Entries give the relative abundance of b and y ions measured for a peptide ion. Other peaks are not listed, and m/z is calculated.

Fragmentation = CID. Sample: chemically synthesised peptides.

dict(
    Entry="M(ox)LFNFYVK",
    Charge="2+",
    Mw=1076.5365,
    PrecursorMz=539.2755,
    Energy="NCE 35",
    ions=[(246.181,62,"y2"),(261.127,237,"b2"),(408.195,148,"b3"),(409.216,158,"y6^2"),(409.245,158,"y3"),(522.238,43,"b4"),(556.313,119,"y4"),(669.307,43,"b5"),(670.356,370,"y5"),(817.424,1000,"y6"),(832.370,37,"b6"),(930.508,71,"y7"),(931.438,112,"b7")]
)

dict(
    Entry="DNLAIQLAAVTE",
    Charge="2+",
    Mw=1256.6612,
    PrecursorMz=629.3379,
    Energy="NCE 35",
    ions=[(230.077,42,"b2"),(249.108,453,"y2"),(343.161,108,"b3"),(348.177,115,"y3"),(414.198,207,"b4"),(419.214,318,"y4"),(490.251,214,"y5"),(527.282,651,"b5"),(603.335,362,"y6"),(655.341,217,"b6"),(731.393,1000,"y7"),(768.425,238,"b7"),(839.462,513,"b8"),(844.477,186,"y8"),(910.499,253,"b9"),(915.515,135,"y9"),(1009.568,770,"b10"),(1028.599,17,"y10"),(1110.615,145,"b11"),(1142.642,1,"y11")]
)

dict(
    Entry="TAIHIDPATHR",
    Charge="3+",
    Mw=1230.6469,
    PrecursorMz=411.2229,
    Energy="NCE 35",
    ions=[(156.593,15,"y2^2"),(173.092,60,"b2"),(175.119,73,"y1"),(207.116,23,"y3^2"),(212.121,5,"b4^2"),(242.635,6,"y4^2"),(286.176,13,"b3"),(291.161,1000,"y5^2"),(312.178,55,"y2"),(326.177,76,"b6^2"),(348.675,22,"y6^2"),(374.703,66,"b7^2"),(405.217,117,"y7^2"),(413.226,3,"y3"),(423.235,27,"b4"),(460.745,15,"b9^2"),(473.746,129,"y8^2"),(484.263,73,"y4"),(529.275,13,"b10^2"),(530.288,277,"y9^2"),(536.319,17,"b5"),(565.807,38,"y10^2"),(581.315,80,"y5"),(651.346,475,"b6"),(696.342,18,"y6"),(748.399,17,"b7"),(809.426,14,"y7"),(819.436,11,"b8"),(920.484,1,"b9"),(946.485,1,"y8")]
)

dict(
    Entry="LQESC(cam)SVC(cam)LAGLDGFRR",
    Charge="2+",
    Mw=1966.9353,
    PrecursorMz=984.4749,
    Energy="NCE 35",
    ions=[(331.220,12,"y2"),(371.193,29,"b3"),(446.243,12,"y8^2"),(458.225,24,"b4"),(478.288,10,"y3"),(502.785,13,"y9^2"),(535.310,1000,"y4"),(618.255,26,"b5"),(632.335,60,"y11^2"),(650.337,28,"y5"),(675.851,63,"y12^2"),(705.287,23,"b6"),(763.421,11,"y6"),(799.382,827,"y14^2"),(804.356,165,"b7"),(820.442,34,"y7"),(863.904,73,"y15^2"),(891.480,35,"y8"),(897.419,20,"b16^2"),(927.933,57,"y16^2"),(964.386,34,"b8"),(1004.564,44,"y9"),(1077.470,58,"b9"),(1148.507,187,"b10"),(1164.594,21,"y10"),(1205.529,32,"b11"),(1263.663,7,"y11"),(1318.613,58,"b12"),(1350.695,8,"y12"),(1433.640,284,"b13"),(1490.661,1,"b14"),(1510.725,6,"y13"),(1597.757,2,"y14"),(1637.730,4,"b15"),(1793.831,81,"b16")]
)

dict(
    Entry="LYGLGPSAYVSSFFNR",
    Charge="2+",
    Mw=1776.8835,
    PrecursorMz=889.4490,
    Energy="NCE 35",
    ions=[(277.155,30,"b2"),(289.162,45,"y2"),(334.176,144,"b3"),(436.230,87,"y3"),(447.260,58,"b4"),(504.282,87,"b5"),(510.251,1,"y8^2"),(583.299,137,"y4"),(589.285,14,"y10^2"),(601.334,10,"b6"),(637.812,142,"y11^2"),(666.323,225,"y12^2"),(670.331,256,"y5"),(688.366,36,"b7"),(722.865,227,"y13^2"),(751.375,779,"y14^2"),(757.363,626,"y6"),(759.404,137,"b8"),(832.907,172,"y15^2"),(856.431,437,"y7"),(922.467,77,"b9"),(1019.495,654,"y8"),(1021.535,204,"b10"),(1090.532,224,"y9"),(1108.567,52,"b11"),(1177.564,82,"y10"),(1195.599,30,"b12"),(1274.616,853,"y11"),(1331.638,1000,"y12"),(1342.668,41,"b13"),(1444.722,34,"y13"),(1489.736,33,"b14"),(1501.743,100,"y14"),(1603.779,22,"b15"),(1664.807,2,"y15")]
)

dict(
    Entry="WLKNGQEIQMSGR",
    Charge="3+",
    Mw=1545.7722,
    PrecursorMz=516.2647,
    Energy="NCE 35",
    ions=[(160.090,6,"y3^2"),(175.119,39,"y1"),(225.610,10,"y4^2"),(232.140,61,"y2"),(289.639,93,"y5^2"),(300.169,123,"b5^2"),(300.171,123,"b2"),(319.172,221,"y3"),(346.181,140,"y6^2"),(364.198,15,"b6^2"),(410.703,31,"y7^2"),(428.719,266,"b7^2"),(450.213,577,"y4"),(485.261,439,"b8^2"),(503.243,102,"y9^2"),(542.309,73,"b4"),(549.291,291,"b9^2"),(560.264,88,"y10^2"),(578.271,1000,"y5"),(599.330,34,"b5"),(614.811,38,"b10^2"),(624.312,436,"y11^2"),(658.327,95,"b11^2"),(680.854,252,"y12^2"),(691.356,138,"y6"),(727.389,53,"b6"),(820.398,57,"y7"),(856.431,155,"b7"),(948.457,1,"y8"),(969.515,66,"b8"),(1005.478,1,"y9"),(1097.574,3,"b9"),(1119.521,4,"y10")]
)

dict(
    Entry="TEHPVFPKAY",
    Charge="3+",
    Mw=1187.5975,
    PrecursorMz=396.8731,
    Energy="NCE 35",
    ions=[(182.081,103,"y1"),(184.582,3,"b3^2"),(191.110,1,"y3^2"),(231.098,44,"b2"),(233.108,42,"b4^2"),(239.637,150,"y4^2"),(253.118,49,"y2"),(282.642,256,"b5^2"),(313.171,88,"y5^2"),(356.177,258,"b6^2"),(362.705,9,"y6^2"),(368.156,203,"b3"),(381.213,109,"y3"),(404.703,4,"b7^2"),(411.231,278,"y7^2"),(465.209,9,"b4"),(468.751,31,"b8^2"),(478.266,1000,"y4"),(479.761,219,"y8^2"),(504.269,72,"b9^2"),(544.282,216,"y9^2"),(564.278,331,"b5"),(625.334,350,"y5"),(711.346,68,"b6"),(724.403,10,"y6"),(808.399,4,"b7"),(821.456,38,"y7"),(936.494,1,"b8")]
)

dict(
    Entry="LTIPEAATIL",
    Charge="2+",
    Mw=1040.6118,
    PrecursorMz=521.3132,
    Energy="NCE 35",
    ions=[(215.139,178,"b2"),(245.186,255,"y2"),(328.223,167,"b3"),(346.234,365,"y3"),(417.271,683,"y4"),(425.276,49,"b4"),(488.308,215,"y5"),(554.318,271,"b5"),(617.350,35,"y6"),(625.356,888,"b6"),(696.393,705,"b7"),(714.403,820,"y7"),(797.440,546,"b8"),(827.487,24,"y8"),(910.524,1000,"b9"),(928.535,29,"y9")]
)

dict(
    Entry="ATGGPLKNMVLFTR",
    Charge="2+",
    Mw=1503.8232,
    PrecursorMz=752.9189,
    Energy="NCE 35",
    ions=[(230.114,8,"b3"),(276.167,43,"y2"),(287.135,10,"b4"),(313.187,17,"b7^2"),(370.208,4,"b8^2"),(384.188,17,"b5"),(423.235,142,"y3"),(485.263,8,"b10^2"),(497.272,65,"b6"),(504.787,100,"y8^2"),(536.319,245,"y4"),(561.329,23,"y9^2"),(609.855,381,"y10^2"),(615.339,9,"b12^2"),(625.367,73,"b7"),(635.388,173,"y5"),(638.366,319,"y11^2"),(665.863,13,"b13^2"),(666.876,906,"y12^2"),(717.400,334,"y13^2"),(739.410,63,"b8"),(766.428,208,"y6"),(870.450,52,"b9"),(880.471,1000,"y7"),(969.519,89,"b10"),(1008.566,420,"y8"),(1082.603,101,"b11"),(1121.650,65,"y9"),(1218.703,131,"y10"),(1229.671,76,"b12"),(1275.724,25,"y11"),(1330.719,43,"b13"),(1332.746,66,"y12")]
)